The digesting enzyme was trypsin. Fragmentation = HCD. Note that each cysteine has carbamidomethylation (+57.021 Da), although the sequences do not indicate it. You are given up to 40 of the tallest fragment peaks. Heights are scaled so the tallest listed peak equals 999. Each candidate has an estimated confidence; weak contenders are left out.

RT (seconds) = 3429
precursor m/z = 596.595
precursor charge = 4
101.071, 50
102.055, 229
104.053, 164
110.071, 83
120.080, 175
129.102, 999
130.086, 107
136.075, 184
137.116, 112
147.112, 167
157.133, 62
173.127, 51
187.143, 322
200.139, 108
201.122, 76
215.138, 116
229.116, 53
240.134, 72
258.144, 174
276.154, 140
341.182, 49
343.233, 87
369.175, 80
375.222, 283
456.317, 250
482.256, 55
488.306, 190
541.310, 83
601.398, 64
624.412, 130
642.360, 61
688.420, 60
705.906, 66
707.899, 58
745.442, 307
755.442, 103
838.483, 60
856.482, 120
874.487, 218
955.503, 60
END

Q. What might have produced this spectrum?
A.
  TLKIPAMTIAKNAGVEGSLIVEK, probability 99%

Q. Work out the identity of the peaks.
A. 147.112 is y1 | 276.154 is y2 | 375.222 is y3 | 488.306 is y4 | 688.420 is y6 | 745.442 is y7 | 874.487 is y8 | 707.899 is y14++ | 215.138 is b2 | 343.233 is b3 | 456.317 is b4 | 624.412 is b6 | 755.442 is b7 | 705.906 is b14++ | 129.102 is y1-H2O | 130.086 is y1-NH3 | 258.144 is y2-H2O | 838.483 is b8-H2O | 187.143 is a2 | 173.127 is internal SL-CO | 200.139 is internal AK | 201.122 is internal SL | 229.116 is internal VE | 102.055 is imm(E) | 104.053 is imm(M)

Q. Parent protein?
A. 60 kDa heat shock protein, mitochondrial (HSPD1, P10809), residues 471 to 493.